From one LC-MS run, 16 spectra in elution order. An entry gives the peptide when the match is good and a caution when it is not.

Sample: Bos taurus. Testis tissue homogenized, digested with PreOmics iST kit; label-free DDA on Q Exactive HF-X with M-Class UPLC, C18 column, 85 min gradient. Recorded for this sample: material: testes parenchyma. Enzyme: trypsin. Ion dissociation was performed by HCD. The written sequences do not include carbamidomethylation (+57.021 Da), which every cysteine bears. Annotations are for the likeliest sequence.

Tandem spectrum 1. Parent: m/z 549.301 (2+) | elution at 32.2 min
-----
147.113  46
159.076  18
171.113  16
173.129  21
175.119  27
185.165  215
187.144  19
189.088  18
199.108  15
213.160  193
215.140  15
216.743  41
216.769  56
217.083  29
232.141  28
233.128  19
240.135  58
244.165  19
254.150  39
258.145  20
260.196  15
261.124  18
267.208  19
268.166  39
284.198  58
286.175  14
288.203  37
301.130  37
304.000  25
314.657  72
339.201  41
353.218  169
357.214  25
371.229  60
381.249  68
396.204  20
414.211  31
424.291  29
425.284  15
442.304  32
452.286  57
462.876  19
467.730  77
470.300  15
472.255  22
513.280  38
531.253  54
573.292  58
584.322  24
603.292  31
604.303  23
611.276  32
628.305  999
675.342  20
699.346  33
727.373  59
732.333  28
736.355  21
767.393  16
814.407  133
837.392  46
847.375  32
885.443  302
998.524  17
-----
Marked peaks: 175.119 y1 +R, 232.141 y2 +G, 531.253 y5 +GP(ox)E, 628.305 y6 +P, 314.657 y6^2, 727.373 y7 +V, 814.407 y8 +S, 885.443 y9 +A, 998.524 y10 +L, 213.160 b2 +VL, 284.198 b3 +A, 371.229 b4 +S, 470.300 b5 +V, 611.276 y6-NH3, 353.218 b4-H2O, 452.286 b5-H2O, 185.165 a2, 442.304 a5, 159.076 internal AS, 240.135 internal ASV-H2O, 254.150 internal VPG, 258.145 internal ASV
Potential peptides: {"VLASVPGP(ox)EGR": 0.55, "VLASVP(ox)GPEGR": 0.20, "none of these": 0.25}

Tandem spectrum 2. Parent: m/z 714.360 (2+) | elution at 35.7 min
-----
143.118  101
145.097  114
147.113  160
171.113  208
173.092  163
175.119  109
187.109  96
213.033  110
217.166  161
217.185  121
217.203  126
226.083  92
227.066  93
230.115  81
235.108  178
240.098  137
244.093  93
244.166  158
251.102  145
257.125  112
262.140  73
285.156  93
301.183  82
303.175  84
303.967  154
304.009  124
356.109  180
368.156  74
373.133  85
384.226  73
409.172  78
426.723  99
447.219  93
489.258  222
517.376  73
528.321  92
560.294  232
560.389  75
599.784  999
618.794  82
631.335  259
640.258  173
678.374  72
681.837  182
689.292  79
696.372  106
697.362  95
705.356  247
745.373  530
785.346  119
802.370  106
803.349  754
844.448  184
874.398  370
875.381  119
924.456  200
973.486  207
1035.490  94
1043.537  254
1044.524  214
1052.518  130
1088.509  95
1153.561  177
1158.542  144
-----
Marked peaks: 147.113 y1 +K, 262.140 y2 +D, 447.219 y4 +GQ, 803.349 y8, 874.398 y9 +A, 1158.542 y12 +NGL, 171.113 b2 +AV, 384.226 b4 +VN, 785.346 y8-H2O, 143.118 a2, 705.356 precursor-H2O^2, 285.156 internal NGL
Potential peptides: {"AVVNGLAPGSN(deam)GQDK": 0.90}
Bond coverage: 8 of 14 | Organism: Bos taurus

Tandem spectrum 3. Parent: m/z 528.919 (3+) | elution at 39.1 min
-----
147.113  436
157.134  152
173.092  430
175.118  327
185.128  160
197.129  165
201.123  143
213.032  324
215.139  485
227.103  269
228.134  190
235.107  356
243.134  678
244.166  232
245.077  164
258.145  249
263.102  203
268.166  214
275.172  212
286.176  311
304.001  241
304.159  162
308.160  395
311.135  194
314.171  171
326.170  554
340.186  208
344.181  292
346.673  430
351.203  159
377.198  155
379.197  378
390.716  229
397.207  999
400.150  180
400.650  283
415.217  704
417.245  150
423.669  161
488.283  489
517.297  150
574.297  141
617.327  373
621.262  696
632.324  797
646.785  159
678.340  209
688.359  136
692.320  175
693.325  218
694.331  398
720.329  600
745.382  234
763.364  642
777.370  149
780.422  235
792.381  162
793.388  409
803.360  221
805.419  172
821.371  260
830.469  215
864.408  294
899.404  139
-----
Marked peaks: 147.113 y1 +K, 275.172 y2 +Q, 517.297 y4 +EI, 632.324 y5 +D, 763.364 y6 +M, 864.408 y7 +T, 621.262 b5, 311.135 b5^2, 720.329 b6 +V, 821.371 b7 +T, 258.145 y2-NH3, 803.360 b7-H2O, 793.388 a7
Potential peptides: {"YGREDVTMDEIQK with an M+1 precursor": 0.99}
Bond coverage: 7 of 12 | Organism: Bos taurus

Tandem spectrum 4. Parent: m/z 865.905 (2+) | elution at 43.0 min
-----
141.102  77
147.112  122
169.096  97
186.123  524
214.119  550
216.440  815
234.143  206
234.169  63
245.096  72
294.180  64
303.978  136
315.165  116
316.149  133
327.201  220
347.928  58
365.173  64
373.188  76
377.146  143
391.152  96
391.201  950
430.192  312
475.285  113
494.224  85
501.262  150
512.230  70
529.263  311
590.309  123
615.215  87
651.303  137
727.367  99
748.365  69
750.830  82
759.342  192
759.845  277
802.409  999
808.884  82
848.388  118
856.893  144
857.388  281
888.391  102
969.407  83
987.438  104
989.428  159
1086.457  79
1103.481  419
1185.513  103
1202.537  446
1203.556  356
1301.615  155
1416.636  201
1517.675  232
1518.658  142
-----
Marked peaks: no ion series assigned
Potential peptides: unidentified

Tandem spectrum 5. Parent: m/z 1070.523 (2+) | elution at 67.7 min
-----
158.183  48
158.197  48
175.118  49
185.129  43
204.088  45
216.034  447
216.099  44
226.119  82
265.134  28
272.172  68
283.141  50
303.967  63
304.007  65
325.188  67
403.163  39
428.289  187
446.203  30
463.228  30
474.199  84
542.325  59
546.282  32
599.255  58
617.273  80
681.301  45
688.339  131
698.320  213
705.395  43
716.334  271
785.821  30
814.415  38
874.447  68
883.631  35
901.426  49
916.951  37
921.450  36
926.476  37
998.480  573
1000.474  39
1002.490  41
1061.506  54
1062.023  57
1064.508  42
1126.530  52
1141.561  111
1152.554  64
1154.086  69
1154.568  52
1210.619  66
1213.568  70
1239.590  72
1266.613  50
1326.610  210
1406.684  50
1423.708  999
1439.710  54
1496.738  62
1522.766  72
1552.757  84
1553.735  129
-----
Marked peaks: 175.118 y1 +R, 546.282 y4 +ELE, 901.426 y7 +PEE, 998.480 y8 +P, 1126.530 y9 +Q, 1213.568 y10 +S, 1423.708 y12 +PL, 1522.766 y13 +V, 874.447 y15^2 +PQ, 617.273 b7, 716.334 b8 +V, 926.476 b10 +PL, 1141.561 b12 +SQ, 1406.684 y12-NH3, 599.255 b7-H2O, 698.320 b8-H2O, 688.339 a8, 1061.506 precursor-NH3^2, 216.099 internal SQ, 226.119 internal PQ, 283.141 internal GPQ, 325.188 internal PQV, 446.203 internal YGPQ
Potential peptides: {"GGGYGPQVPLSQPPEEELER with an M+1 precursor": 0.90}
Bond coverage: 9 of 19 | Organism: Bos taurus

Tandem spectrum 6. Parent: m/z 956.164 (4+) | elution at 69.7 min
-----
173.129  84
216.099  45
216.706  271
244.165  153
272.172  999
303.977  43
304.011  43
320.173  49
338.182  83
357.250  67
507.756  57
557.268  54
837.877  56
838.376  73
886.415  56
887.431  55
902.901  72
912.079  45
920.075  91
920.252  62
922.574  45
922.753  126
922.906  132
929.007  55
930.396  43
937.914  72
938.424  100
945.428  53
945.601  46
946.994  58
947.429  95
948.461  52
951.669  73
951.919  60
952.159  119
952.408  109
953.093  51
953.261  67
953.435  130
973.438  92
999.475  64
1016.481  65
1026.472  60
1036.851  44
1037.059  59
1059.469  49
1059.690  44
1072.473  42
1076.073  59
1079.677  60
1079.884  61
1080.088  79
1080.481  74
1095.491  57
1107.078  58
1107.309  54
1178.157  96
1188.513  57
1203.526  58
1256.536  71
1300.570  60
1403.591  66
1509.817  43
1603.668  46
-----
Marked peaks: 272.172 y2 +PR, 837.877 y14^2, 937.914 y16^2 +AE, 973.438 y17^2 +A, 1095.491 y19^2 +DE, 1188.513 y21^2 +GE, 1403.591 y25^2, 216.099 b2 +QS, 1016.481 b9, 999.475 b9-NH3, 557.268 b10-H2O^2, 1300.570 b12-NH3, 951.669 precursor-H2O^4, 951.919 precursor-NH3^4, 838.376 y14^2 13C
Potential peptides: {"QSSVVRETEN(deam)GEEGEDEAAEFGEEDLFHQQGDPR": 0.60, "none of these": 0.40}

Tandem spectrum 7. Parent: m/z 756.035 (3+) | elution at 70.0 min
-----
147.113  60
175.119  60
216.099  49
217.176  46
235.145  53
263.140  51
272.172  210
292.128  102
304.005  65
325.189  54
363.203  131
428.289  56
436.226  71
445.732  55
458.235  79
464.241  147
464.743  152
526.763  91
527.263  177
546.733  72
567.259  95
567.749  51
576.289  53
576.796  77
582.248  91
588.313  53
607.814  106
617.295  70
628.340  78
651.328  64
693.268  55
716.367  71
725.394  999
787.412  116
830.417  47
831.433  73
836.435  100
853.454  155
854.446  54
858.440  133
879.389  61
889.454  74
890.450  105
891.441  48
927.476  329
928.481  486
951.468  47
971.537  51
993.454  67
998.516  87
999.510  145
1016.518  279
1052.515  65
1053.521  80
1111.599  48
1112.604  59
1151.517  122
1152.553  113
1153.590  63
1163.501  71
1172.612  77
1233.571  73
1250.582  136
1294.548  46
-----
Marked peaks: 175.119 y1 +R, 272.172 y2 +P, 458.235 y4 +GE, 628.340 y6 +GL, 725.394 y7 +P, 363.203 y7^2, 853.454 y8 +Q, 1016.518 y9 +Y, 1172.612 y11 +GV, 879.389 b8, 993.454 b9 +N, 1151.517 b11 +TG, 1250.582 b12 +V, 836.435 y8-NH3, 998.516 y9-H2O, 1052.515 y19-H2O^2, 567.259 b11-H2O^2, 567.749 b11-NH3^2, 1233.571 b12-NH3, 216.099 internal NT, 235.145 internal VY-CO, 263.140 internal VY, 292.128 internal YQ, 325.189 internal PGLG
Potential peptides: {"GSHSLSYFNTGVYQPGLGEPR": 0.99}
Bond coverage: 11 of 20 | Organism: Bos taurus

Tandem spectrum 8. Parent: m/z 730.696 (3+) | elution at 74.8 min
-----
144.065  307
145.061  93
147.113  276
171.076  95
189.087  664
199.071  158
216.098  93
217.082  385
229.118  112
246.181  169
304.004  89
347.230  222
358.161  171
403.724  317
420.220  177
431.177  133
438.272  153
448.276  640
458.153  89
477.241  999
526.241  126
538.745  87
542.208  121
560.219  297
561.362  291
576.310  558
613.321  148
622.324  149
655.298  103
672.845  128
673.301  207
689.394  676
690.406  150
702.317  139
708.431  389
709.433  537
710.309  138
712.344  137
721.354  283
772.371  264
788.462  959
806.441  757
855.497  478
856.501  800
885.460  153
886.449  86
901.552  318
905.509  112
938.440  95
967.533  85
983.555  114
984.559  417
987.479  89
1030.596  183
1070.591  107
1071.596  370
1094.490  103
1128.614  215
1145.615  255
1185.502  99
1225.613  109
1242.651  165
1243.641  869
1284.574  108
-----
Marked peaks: 147.113 y1 +K, 438.272 y4 +PPP, 806.441 y8, 403.724 y8^2, 905.509 y9 +V, 938.440 b8, 1185.502 b10 +SC, 1284.574 b11 +V
Potential peptides: {"HGTDLWLDSCVVPPSSPPPK with an M+1 precursor": 0.60, "none of these": 0.40}

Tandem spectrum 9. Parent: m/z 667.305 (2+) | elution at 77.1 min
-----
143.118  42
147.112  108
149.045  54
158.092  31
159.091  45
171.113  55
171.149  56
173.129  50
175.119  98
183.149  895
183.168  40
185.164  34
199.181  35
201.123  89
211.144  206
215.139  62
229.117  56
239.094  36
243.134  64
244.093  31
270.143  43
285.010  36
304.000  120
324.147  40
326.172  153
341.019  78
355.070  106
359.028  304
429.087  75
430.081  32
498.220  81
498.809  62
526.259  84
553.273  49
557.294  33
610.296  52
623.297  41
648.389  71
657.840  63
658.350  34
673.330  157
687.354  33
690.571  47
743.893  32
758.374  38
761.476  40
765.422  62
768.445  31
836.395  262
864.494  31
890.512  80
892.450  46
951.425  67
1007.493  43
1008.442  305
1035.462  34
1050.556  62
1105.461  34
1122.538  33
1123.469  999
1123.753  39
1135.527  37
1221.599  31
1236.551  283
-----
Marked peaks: 175.119 y1 +R, 526.259 y4 +SYT, 673.330 y5 +F, 836.395 y6 +Y, 951.425 y7 +D, 1008.442 y8 +G, 1123.469 y9 +D, 1236.551 y10 +I, 211.144 b2 +PI, 326.172 b3 +D, 498.220 b5 +GD, 158.092 y1-NH3, 1105.461 y9-H2O, 183.149 a2, 201.123 internal ID-CO, 229.117 internal ID
Potential peptides: {"PIDGDYFSYTR": 0.99}
Bond coverage: 8 of 10 | Organism: Bos taurus

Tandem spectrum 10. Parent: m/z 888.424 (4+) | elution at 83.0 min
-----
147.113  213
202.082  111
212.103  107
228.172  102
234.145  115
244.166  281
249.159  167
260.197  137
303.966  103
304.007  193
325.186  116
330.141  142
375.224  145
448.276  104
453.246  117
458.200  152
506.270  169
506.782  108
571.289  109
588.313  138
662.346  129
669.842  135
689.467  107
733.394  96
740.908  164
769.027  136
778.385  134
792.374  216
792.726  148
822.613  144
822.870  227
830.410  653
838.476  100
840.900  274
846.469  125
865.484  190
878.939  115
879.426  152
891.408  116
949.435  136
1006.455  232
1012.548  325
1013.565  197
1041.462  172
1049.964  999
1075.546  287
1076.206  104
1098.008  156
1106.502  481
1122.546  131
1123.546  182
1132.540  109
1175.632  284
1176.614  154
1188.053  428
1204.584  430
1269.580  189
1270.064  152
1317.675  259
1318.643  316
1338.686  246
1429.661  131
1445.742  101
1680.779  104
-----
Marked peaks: 147.113 y1 +K, 234.145 y2 +S, 448.276 y4 +TL, 838.476 y7 +LNY, 792.374 y13^2, 1680.779 y14 +P, 840.900 y14^2, 891.408 y15^2 +T, 1006.455 y17^2 +DD, 1049.964 y18^2 +S, 1106.502 y19^2 +I, 1188.053 y20^2 +Y, 1269.580 y21^2 +Y, 228.172 b2 +KV, 865.484 b8, 1012.548 b9 +F, 506.782 b9^2, 1175.632 b10 +Y, 588.313 b10^2, 1338.686 b11 +Y, 669.842 b11^2, 1429.661 y12-NH3, 1041.462 y18-NH3^2, 1098.008 y19-NH3^2, 212.103 internal PN, 325.186 internal PNI, 453.246 internal PNIQ
Potential peptides: {"KVPNIQGQFYYISDDTPHQSYDDLNYTLSK with an M+1 precursor": 0.90}
Bond coverage: 14 of 29

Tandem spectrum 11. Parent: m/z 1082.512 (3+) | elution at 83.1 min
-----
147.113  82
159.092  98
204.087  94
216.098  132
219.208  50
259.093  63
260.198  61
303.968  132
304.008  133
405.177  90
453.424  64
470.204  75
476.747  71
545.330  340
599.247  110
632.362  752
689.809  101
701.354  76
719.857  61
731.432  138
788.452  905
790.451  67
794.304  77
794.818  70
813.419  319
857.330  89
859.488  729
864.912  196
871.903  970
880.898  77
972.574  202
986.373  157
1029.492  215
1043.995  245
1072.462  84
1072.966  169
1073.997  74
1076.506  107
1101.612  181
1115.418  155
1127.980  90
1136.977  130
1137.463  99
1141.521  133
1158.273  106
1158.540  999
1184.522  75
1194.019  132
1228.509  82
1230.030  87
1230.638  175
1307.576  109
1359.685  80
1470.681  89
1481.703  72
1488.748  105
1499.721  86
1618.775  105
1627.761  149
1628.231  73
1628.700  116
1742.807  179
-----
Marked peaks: 147.113 y1 +K, 260.198 y2 +L, 545.330 y5 +PTS, 632.362 y6 +S, 731.432 y7 +V, 788.452 y8 +G, 859.488 y9 +A, 972.574 y10 +L, 1101.612 y11 +E, 1359.685 y13 +EE, 1488.748 y14 +E, 1043.995 y19^2, 813.419 b7, 1029.492 b9 +SE, 1158.540 b10 +E, 1627.761 b14, 1072.462 b18^2, 1136.977 b19^2 +E, 864.912 y16-H2O^2, 1141.521 b10-NH3, 1127.980 b19-H2O^2, 1184.522 b20-H2O^2, 1076.506 precursor-NH3^3, 216.098 internal QS, 259.093 internal EE, 470.204 internal EPGW, 599.247 internal PGWEE, 159.092 immonium W, 1072.966 b18^2 13C
Potential peptides: {"QRAEQSISEEPGWEEEEEELAGVSPTSLK with an M+1 precursor": 0.99}
Bond coverage: 15 of 28 | Organism: Bos taurus

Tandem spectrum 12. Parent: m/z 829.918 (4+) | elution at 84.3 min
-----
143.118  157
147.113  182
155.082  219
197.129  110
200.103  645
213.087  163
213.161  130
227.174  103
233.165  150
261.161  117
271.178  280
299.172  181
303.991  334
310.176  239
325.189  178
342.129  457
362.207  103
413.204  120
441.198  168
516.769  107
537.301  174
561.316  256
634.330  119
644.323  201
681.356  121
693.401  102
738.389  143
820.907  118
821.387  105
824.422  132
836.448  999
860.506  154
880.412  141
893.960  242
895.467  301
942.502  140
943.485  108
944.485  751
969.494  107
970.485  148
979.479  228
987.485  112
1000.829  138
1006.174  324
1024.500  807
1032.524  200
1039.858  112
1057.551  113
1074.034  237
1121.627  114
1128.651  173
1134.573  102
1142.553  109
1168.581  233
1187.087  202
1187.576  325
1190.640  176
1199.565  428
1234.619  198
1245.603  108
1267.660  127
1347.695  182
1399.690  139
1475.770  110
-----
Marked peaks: 147.113 y1 +K, 310.176 y2 +Y, 537.301 y4 +NI, 693.401 y6 +GV, 824.422 y7 +M, 895.467 y8 +A, 1032.524 y9 +H, 516.769 y9^2, 1234.619 y11 +TT, 1347.695 y12 +L, 1475.770 y13 +Q, 738.389 y13^2, 836.448 y15^2 +PV, 893.960 y16^2 +D, 944.485 y17^2 +T, 1024.500 y18^2 +C, 1074.034 y19^2 +V, 1187.087 y21^2 +PE, 1006.174 y27^3, 200.103 b3 +GAA, 299.172 b4 +V, 942.502 b10, 1168.581 b12 +PE, 1267.660 b13 +V, 634.330 b13^2, 681.356 b8-H2O, 271.178 a4, 197.129 internal PV, 213.087 internal DP, 325.189 internal PVQ, 342.129 internal DPE, 413.204 internal TDPV, 441.198 internal DPEV
Potential peptides: {"GAAVGETLKDPEVCTDPVQLTTHAMGVNIYK with an M+2 precursor": 0.99}
Bond coverage: 18 of 30 | Organism: Bos taurus

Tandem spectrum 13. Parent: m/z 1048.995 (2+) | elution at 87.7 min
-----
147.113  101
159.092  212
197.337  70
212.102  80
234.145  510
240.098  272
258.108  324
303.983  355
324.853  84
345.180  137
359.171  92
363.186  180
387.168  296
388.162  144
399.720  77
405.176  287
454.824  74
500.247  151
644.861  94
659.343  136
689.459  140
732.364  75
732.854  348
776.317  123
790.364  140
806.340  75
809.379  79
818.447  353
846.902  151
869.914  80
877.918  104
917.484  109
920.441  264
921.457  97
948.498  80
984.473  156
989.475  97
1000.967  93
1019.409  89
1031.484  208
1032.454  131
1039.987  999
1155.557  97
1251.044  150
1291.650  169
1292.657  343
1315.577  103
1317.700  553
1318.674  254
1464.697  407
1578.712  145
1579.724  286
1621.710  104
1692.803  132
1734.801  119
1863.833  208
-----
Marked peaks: 147.113 y1 +K, 234.145 y2 +S, 363.186 y3 +E, 818.447 y6 +RWI, 1291.650 y10, 1578.712 y13 +DGD, 258.108 b2 +EQ, 405.176 b3 +F, 345.180 y3-H2O, 240.098 b2-H2O, 387.168 b3-H2O, 500.247 b4-H2O, 1039.987 precursor-NH3^2, 159.092 immonium W, 1292.657 y10 13C, 1579.724 y13 13C
Potential peptides: {"EQFLDGDGWTERWIESK with an M+1 precursor": 0.99}
Bond coverage: 8 of 16 | Organism: Bos taurus

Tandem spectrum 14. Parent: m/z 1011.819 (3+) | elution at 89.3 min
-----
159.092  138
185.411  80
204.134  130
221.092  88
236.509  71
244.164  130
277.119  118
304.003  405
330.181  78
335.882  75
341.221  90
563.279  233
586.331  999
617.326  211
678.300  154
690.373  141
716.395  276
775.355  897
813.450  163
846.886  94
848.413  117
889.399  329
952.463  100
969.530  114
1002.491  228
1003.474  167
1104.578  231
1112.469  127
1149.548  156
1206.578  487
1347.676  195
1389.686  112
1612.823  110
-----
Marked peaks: 204.134 y2 +GK, 563.279 y6, 678.300 y7 +N(deam), 775.355 y8 +P, 889.399 y9 +N, 1002.491 y10 +L, 1149.548 y11 +F, 1206.578 y12 +G, 277.119 b2 +EF, 617.326 b5 +VQL, 716.395 b6 +V
Potential peptides: {"EFVQLVCPDAGQQAGQVGFLNPN(deam)GSSQGK": 0.90}
Bond coverage: 11 of 28 | Organism: Bos taurus

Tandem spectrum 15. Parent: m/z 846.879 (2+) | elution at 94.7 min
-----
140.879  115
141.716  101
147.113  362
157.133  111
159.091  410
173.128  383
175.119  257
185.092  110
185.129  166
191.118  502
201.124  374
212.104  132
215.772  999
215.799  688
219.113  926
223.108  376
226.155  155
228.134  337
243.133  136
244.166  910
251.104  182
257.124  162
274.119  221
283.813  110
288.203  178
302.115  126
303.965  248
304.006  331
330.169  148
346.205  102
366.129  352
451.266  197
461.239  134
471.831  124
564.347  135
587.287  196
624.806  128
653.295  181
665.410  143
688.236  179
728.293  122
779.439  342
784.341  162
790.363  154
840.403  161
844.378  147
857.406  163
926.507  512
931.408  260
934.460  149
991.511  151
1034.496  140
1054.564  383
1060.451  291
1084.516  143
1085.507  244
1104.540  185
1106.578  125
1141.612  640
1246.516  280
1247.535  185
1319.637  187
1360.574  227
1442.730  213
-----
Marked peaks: 147.113 y1 +K, 244.166 y2 +P, 653.295 y5 +M(ox)FD, 784.341 y6 +M, 931.408 y7 +F, 1060.451 y8 +E, 1246.516 y10 +GE, 1360.574 y11 +N, 219.113 b2 +FA, 226.155 y2-H2O, 191.118 a2
Potential peptides: {"FALNGEEFMM(ox)FDPK with an M+1 precursor": 0.95}
Bond coverage: 9 of 13 | Organism: Bos taurus

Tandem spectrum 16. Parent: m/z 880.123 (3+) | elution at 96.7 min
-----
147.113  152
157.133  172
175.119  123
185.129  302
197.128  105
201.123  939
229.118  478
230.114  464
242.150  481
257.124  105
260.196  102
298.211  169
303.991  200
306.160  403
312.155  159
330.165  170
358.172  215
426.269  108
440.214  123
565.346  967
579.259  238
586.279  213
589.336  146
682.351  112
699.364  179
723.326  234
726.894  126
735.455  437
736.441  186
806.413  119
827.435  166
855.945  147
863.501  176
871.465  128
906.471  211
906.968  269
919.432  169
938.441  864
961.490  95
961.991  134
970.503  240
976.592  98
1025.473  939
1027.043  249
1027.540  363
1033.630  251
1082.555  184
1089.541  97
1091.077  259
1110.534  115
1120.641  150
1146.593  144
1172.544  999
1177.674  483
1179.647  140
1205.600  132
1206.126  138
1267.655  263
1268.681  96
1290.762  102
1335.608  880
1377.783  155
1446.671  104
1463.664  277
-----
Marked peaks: no ion series assigned
Potential peptides: not identified